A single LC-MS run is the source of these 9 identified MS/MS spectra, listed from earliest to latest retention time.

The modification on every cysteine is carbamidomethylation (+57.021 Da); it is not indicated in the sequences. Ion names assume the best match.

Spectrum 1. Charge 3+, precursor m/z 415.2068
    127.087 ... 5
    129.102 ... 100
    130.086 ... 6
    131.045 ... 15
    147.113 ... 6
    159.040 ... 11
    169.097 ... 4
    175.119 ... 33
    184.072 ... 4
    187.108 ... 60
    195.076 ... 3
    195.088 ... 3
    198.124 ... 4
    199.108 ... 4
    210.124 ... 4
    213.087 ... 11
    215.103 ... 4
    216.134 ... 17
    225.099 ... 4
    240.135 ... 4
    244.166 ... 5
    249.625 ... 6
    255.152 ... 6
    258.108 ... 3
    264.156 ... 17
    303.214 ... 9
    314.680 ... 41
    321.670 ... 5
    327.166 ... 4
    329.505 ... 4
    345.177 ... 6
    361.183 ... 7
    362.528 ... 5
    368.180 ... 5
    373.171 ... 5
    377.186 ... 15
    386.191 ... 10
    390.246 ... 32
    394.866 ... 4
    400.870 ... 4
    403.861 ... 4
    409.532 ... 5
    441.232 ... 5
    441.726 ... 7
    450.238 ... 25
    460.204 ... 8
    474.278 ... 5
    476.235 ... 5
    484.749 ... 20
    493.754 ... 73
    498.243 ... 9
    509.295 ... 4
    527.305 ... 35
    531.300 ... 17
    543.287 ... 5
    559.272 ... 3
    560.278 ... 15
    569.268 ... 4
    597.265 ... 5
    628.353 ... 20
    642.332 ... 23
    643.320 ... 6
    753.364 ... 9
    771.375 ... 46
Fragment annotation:
175.119,y1 +R
303.214,y2 +K
390.246,y3 +S
527.305,y4 +H
264.156,y4 2+
642.332,y5 +D
321.670,y5 2+
771.375,y6 +E
386.191,y6 2+
450.238,y7 2+ +K
493.754,y8 2+ +S
329.505,y8 3+
543.287,y9 2+ +V
362.528,y9 3+
159.040,b1 +(carb)-D
258.108,b2 +V
509.295,y4-H2O
255.152,y4-H2O 2+
753.364,y6-H2O
377.186,y6-H2O 2+
441.232,y7-H2O 2+
441.726,y7-NH3 2+
484.749,y8-H2O 2+
131.045,a1
409.532,p-NH3 3+
169.097,int(VS-H2O)
187.108,int(VS)
198.124,int(SK-H2O)
216.134,int(SK)
225.099,int(HS)
327.166,int(SKE-H2O)
345.177,int(SKE)
373.171,int(KED)
460.204,int(SKED)
Possible sequences: {"(carb)-DVSKEDHSKR": 0.99}
Modified residues: carbamylation on the N-terminus; Monoisotopic mass: 1242.5953 Da; Bonds covered: 9 of 9; Order not shown by the fragments: none

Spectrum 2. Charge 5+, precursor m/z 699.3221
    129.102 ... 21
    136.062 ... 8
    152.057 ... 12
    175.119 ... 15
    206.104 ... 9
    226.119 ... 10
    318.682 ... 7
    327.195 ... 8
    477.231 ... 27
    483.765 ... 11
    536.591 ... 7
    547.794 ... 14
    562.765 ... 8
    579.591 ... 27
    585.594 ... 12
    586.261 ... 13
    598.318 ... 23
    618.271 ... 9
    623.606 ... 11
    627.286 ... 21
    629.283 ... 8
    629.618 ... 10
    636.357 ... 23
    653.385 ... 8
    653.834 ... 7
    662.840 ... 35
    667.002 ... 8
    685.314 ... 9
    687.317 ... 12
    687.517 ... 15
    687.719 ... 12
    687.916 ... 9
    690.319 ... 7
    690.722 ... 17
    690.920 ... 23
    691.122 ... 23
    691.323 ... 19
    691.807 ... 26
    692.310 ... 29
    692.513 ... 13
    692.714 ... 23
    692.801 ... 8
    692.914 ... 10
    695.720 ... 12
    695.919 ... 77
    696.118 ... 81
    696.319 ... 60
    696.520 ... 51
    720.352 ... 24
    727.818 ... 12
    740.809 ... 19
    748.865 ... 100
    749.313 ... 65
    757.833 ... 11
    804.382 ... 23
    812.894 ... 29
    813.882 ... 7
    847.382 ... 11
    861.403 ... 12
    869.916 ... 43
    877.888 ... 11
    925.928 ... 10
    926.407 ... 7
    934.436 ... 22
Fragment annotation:
175.119,y1 +R
653.385,y5
327.195,y5 2+
483.765,y8 2+ +GQQ
547.794,y9 2+ +Q
598.318,y10 2+ +T
662.840,y11 2+ +E
720.352,y12 2+ +D
748.865,y13 2+ +G
812.894,y14 2+ +Q
869.916,y15 2+ +N
934.436,y16 2+ +E
847.382,y22 3+
477.231,b7 2+
562.765,b9 2+ +GN
627.286,b10 2+ +E
691.807,b11 2+ +E
749.313,b12 2+ +D
877.888,b14 2+ +KE
585.594,b14 3+
623.606,b15 3+ +N
636.357,y5-NH3
318.682,y5-NH3 2+
653.834,y11-H2O 2+
804.382,y14-NH3 2+
861.403,y15-NH3 2+
925.928,y16-NH3 2+
740.809,b12-NH3 2+
695.720,p-H2O 5+
695.919,p-NH3 5+
226.119,int(QP)
692.310,b11 2+ iso1
696.118,p-NH3 5+ iso1
696.319,p-NH3 5+ iso2
696.520,p-NH3 5+ iso3
Possible sequences: {"(carb)-QRQPREDGNEEDKENQGDETQGQQPPQRR": 0.99}
Modified residues: carbamylation on the N-terminus; Monoisotopic mass: 3491.5758 Da; Bonds covered: 16 of 28; Order not shown by the fragments: Q1-D7, G8-N9, G22-Q24, P25-R28

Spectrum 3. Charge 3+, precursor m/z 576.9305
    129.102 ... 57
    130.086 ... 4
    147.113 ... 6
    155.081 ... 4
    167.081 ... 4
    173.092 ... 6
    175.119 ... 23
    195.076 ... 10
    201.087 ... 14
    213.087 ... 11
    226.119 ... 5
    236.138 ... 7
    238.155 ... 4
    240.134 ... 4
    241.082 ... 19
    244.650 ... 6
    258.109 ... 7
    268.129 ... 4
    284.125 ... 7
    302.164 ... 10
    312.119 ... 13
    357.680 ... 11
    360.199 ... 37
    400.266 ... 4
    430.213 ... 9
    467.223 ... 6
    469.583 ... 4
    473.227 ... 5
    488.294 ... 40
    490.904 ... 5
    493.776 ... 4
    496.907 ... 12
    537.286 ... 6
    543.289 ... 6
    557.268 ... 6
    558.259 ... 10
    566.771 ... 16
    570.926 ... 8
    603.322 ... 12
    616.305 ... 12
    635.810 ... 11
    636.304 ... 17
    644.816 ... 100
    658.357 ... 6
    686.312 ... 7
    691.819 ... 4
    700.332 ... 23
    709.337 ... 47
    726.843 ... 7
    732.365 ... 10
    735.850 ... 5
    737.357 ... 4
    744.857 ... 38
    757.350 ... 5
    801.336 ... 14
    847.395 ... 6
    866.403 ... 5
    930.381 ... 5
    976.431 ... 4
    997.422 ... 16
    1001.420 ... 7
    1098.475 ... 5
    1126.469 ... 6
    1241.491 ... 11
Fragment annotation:
175.119,y1 +R
360.199,y3 +GQ
488.294,y4 +K
244.650,y4 2+
603.322,y5 +D
302.164,y5 2+
732.365,y6 +E
847.395,y7 +D
976.431,y8 +E
566.771,y9 2+ +R
616.305,y10 2+ +V
644.816,y11 2+ +G
709.337,y12 2+ +E
473.227,y12 3+
744.857,y13 2+ +A
496.907,y13 3+
241.082,b2 +(pyro)-QE
312.119,b3 +A
997.422,b9
1126.469,b10 +E
1241.491,b11 +D
236.138,y4-NH3 2+
357.680,y6-H2O 2+
558.259,y9-NH3 2+
635.810,y11-H2O 2+
636.304,y11-NH3 2+
700.332,y12-H2O 2+
735.850,y13-H2O 2+
213.087,a2
284.125,a3
1098.475,a10
570.926,p-H2O 3+
173.092,int(EA-CO)
201.087,int(EA)
258.109,int(AEG)
Possible sequences: {"(pyro)-QEAEGVREDEDKGQR": 0.99}
Modified residues: cyclisation to pyroglutamate on the N-terminus; Monoisotopic mass: 1727.7711 Da; Bonds covered: 12 of 14; Order not shown by the fragments: Q1-E2, G13-Q14

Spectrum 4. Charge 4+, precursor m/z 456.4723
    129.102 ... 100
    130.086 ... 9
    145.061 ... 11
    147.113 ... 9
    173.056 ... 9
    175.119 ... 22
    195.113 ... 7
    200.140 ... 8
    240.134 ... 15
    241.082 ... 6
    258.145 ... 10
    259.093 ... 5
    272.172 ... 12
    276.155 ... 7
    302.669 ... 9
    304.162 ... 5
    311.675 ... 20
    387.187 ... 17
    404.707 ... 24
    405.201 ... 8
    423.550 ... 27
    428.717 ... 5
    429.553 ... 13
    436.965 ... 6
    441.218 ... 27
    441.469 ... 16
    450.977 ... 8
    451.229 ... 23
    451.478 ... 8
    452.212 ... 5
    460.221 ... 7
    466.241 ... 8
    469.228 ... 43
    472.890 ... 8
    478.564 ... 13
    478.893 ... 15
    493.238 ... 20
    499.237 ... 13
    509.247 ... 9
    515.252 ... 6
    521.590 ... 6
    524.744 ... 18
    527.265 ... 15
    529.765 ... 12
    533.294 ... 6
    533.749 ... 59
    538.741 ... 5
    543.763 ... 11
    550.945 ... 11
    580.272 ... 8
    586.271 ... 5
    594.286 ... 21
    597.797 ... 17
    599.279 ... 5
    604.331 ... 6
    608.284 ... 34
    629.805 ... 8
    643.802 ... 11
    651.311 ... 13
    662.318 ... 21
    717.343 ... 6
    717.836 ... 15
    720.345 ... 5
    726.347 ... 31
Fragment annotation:
175.119,y1 +R
466.241,y3 +YQ
311.675,y4 2+ +R
404.707,y6 2+ +AD
469.228,y7 2+ +E
533.749,y8 2+ +E
597.797,y9 2+ +K
662.318,y10 2+ +E
726.347,y11 2+ +Q
527.265,y12 3+ +K
550.945,y13 3+ +A
173.056,b1 +(carb)-E
604.331,y4-H2O
720.345,y5-NH3
460.221,y7-H2O 2+
524.744,y8-H2O 2+
717.343,y11-H2O 2+
717.836,y11-NH3 2+
499.237,b8-H2O 2+
145.061,a1
452.212,p-NH3 4+
387.187,int(EKE)
Possible sequences: {"(carb)-EAKQEKEEADRYQR": 0.99}
Modified residues: carbamylation on the N-terminus; Monoisotopic mass: 1821.8606 Da; Bonds covered: 11 of 13; Order not shown by the fragments: A9-D10, Y12-Q13

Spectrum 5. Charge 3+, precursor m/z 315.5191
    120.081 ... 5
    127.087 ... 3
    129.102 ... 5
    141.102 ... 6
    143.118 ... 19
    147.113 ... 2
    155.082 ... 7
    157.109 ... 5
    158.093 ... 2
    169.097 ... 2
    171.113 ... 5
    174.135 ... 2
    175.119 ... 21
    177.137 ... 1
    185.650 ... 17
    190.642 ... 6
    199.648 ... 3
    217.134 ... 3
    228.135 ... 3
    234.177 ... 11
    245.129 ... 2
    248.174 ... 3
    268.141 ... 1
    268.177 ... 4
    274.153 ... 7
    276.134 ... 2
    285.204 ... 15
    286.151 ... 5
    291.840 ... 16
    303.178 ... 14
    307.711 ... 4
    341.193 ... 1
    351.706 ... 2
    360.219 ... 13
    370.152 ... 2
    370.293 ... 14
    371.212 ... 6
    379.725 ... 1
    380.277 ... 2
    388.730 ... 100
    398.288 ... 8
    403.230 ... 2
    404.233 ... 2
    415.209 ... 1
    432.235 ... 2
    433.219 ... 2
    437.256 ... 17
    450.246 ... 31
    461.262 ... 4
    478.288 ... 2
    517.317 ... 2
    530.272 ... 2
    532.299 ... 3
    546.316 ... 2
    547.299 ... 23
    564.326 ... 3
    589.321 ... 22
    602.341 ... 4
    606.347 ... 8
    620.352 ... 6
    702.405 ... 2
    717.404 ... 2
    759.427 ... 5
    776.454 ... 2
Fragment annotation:
175.119,y1 +R
478.288,y3 +FR
606.347,y5 +GA
360.219,y6 2+ +L
776.454,y7 +G
388.730,y7 2+
437.256,y8 2+ +P
291.840,y8 3+
169.097,b2 +AP
157.109,y1-H2O
158.093,y1-NH3
461.262,y3-NH3
532.299,y4-NH3
589.321,y5-NH3
702.405,y6-NH3
351.706,y6-NH3 2+
759.427,y7-NH3
141.102,a2
127.087,int(PG-CO)
143.118,int(GL-CO)
155.082,int(PG)
171.113,int(GL)
228.135,int(GLG)
276.134,int(GAF)
432.235,int(GAFR)
120.081,imm. F
Possible sequences: {"APGLGAFRR": 0.99}
Modified residues: none; Monoisotopic mass: 943.5352 Da; Bonds covered: 6 of 8; Order not shown by the fragments: G5-A6, F7-R8

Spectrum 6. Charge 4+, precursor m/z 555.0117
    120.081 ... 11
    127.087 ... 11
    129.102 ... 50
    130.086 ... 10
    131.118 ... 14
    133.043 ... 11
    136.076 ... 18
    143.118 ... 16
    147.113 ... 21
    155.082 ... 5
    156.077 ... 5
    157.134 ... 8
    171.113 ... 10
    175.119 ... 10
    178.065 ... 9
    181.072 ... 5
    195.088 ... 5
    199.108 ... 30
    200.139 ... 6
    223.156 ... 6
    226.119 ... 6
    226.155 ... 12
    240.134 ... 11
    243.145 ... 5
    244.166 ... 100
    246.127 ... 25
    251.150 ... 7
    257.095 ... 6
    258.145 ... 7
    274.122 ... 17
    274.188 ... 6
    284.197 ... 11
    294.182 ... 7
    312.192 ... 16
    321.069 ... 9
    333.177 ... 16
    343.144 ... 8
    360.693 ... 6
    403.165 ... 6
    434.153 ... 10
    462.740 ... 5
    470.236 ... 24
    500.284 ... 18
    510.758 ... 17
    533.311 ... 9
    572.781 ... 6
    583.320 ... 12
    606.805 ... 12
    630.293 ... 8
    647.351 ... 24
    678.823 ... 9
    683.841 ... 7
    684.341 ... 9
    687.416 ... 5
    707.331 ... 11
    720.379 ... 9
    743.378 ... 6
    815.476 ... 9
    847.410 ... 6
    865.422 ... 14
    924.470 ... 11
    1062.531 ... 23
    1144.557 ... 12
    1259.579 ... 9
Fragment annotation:
147.113,y1 +K
333.177,y3 +GE
470.236,y4 +H
583.320,y5 +L
720.379,y6 +H
360.693,y6 2+
924.470,y8 +GF
462.740,y8 2+
1144.557,y10 +GY
572.781,y10 2+
1259.579,y11 +N(deam)
630.293,y11 2+
678.823,y12 2+ +P
707.331,y13 2+ +G
274.122,b2 +LC
434.153,b3 +C
129.102,y1-H2O
130.086,y1-NH3
258.145,y2-H2O
246.127,a2
403.165,int(CLE)
120.081,imm. F
133.043,imm. C(cam)
136.076,imm. Y
Possible sequences: {"LCCLEKGPN(deam)GYGFHLHGEK": 0.99}
Modified residues: deamidation on N9; Monoisotopic mass: 2216.0143 Da; Bonds covered: 12 of 18; Order not shown by the fragments: L1-C2, L4-K6, G10-Y11, G12-F13, G17-E18

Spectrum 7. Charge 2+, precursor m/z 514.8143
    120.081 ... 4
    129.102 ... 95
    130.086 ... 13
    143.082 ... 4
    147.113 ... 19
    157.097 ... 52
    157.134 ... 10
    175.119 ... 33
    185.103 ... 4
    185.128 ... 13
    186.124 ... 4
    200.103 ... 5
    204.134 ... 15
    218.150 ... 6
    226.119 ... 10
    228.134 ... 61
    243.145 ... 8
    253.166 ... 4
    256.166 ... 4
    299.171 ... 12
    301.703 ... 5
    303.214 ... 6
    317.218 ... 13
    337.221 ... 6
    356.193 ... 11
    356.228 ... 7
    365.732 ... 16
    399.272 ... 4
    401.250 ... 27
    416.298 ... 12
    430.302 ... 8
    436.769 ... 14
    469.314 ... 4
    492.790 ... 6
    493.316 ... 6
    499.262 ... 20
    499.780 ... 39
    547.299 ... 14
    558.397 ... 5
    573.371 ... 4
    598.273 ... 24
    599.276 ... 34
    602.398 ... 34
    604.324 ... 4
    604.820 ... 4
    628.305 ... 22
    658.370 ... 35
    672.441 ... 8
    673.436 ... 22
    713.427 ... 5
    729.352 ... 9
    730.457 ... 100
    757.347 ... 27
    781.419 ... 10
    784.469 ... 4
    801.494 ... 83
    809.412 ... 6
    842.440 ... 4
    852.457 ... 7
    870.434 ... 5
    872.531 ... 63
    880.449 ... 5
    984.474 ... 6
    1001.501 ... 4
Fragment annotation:
175.119,y1 +R
303.214,y2 +K
416.298,y3 +L
602.398,y5 +SV
301.703,y5 2+
673.436,y6 +A
337.221,y6 2+
730.457,y7 +G
365.732,y7 2+
801.494,y8 +A
401.250,y8 2+
872.531,y9 +A
436.769,y9 2+
157.097,b1 +(carb)-L
228.134,b2 +A
299.171,b3 +A
356.193,b4 +G
399.272,y3-NH3
713.427,y7-NH3
784.469,y8-NH3
129.102,a1
143.082,int(AA)
200.103,int(AAG)
Possible sequences: {"(carb)-LAAGASVLKR": 0.99}
Modified residues: carbamylation on the N-terminus; Monoisotopic mass: 1027.6138 Da; Bonds covered: 8 of 9; Order not shown by the fragments: S6-V7

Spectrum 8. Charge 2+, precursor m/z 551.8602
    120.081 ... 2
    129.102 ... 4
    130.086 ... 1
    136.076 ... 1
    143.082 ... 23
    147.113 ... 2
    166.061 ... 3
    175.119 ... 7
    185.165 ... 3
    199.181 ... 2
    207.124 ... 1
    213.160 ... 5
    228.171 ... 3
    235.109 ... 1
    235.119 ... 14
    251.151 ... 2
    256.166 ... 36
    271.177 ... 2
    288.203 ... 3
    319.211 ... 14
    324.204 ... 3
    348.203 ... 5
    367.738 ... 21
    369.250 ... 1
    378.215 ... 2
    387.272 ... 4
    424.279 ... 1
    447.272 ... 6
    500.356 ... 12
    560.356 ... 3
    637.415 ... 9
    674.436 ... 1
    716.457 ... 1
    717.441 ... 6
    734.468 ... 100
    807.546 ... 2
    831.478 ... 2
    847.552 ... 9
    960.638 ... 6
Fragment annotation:
175.119,y1 +R
288.203,y2 +I
387.272,y3 +V
500.356,y4 +L
637.415,y5 +H
319.211,y5 2+
734.468,y6 +P
367.738,y6 2+
847.552,y7 +I
424.279,y7 2+
960.638,y8 +L
143.082,b1 +(carb)-V
256.166,b2 +L
369.250,b3 +I
271.177,y2-NH3
717.441,y6-NH3
228.171,a2
185.165,int(LV-CO)
207.124,int(PH-CO)
213.160,int(LV)
235.119,int(PH)
251.151,int(HL)
348.203,int(IPH)
447.272,int(PHLV)
560.356,int(PHLVI)
Possible sequences: {"(carb)-VLIPHLVIR": 0.99}
Modified residues: carbamylation on the N-terminus; Monoisotopic mass: 1101.7022 Da; Bonds covered: 8 of 8; Order not shown by the fragments: none

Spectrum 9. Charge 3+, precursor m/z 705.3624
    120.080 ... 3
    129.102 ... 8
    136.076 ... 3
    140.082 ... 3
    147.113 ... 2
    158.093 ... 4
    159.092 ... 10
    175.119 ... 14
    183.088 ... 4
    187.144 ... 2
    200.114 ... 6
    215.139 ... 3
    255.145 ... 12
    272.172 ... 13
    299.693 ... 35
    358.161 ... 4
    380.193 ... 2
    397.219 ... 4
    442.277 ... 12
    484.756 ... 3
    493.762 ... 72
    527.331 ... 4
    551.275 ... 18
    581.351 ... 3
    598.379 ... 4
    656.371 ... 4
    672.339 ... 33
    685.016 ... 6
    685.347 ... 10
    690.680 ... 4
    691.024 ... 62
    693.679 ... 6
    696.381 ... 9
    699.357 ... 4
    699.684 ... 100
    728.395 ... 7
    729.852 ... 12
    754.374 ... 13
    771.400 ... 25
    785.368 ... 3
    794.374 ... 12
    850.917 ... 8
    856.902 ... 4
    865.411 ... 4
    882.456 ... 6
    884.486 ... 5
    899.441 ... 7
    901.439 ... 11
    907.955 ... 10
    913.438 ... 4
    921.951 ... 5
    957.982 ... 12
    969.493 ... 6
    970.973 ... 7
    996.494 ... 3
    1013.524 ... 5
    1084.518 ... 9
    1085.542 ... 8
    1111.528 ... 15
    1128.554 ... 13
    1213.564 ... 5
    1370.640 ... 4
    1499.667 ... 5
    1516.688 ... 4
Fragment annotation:
175.119,y1 +R
272.172,y2 +P
442.277,y4 +GI
598.379,y5 +R
299.693,y5 2+
493.762,y8 2+ +SWD
551.275,y9 2+ +D
672.339,y11 2+ +LE
729.852,y12 2+ +D
794.374,y13 2+ +E
850.917,y14 2+ +L
901.439,y15 2+ +T
957.982,y16 2+ +L
200.114,b1 +(carb)-R
527.331,b4 +LTL
656.371,b5 +E
771.400,b6 +D
884.486,b7 +L
1013.524,b8 +E
1128.554,b9 +D
1516.688,b12 +SWD
865.411,b14 2+ +RG
921.951,b15 2+ +I
158.093,y1-NH3
255.145,y2-NH3
581.351,y5-NH3
696.381,y6-NH3
882.456,y7-NH3
969.493,y8-NH3
484.756,y8-H2O 2+
1084.518,y9-NH3
1213.564,y10-NH3
785.368,y13-H2O 2+
397.219,b3-NH3
754.374,b6-NH3
996.494,b8-NH3
1111.528,b9-NH3
1499.667,b12-NH3
856.902,b14-NH3 2+
913.438,b15-NH3 2+
699.357,p-H2O 3+
699.684,p-NH3 3+
187.144,int(LT-CO)
215.139,int(LT)
358.161,int(LED)
159.092,imm. W
Possible sequences: {"(carb)-RLTLEDLEDSWDRGIPR": 0.99}
Modified residues: carbamylation on the N-terminus; Monoisotopic mass: 2113.0552 Da; Bonds covered: 14 of 16; Order not shown by the fragments: S10-D12

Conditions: Sample origin: Homo sapiens. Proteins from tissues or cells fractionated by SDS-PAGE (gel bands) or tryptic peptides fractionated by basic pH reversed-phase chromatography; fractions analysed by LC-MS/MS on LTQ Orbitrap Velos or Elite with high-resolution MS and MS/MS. Recorded for this sample: clinical group: histologically normal; time: adult; material: natural killer cells; extract: basic reversed-phase peptide fractionation; method: basic reversed-phase fractionation, LTQ Orbitrap Elite; fraction: 07. Enzyme used for proteolysis: trypsin. Precursors were fragmented using HCD.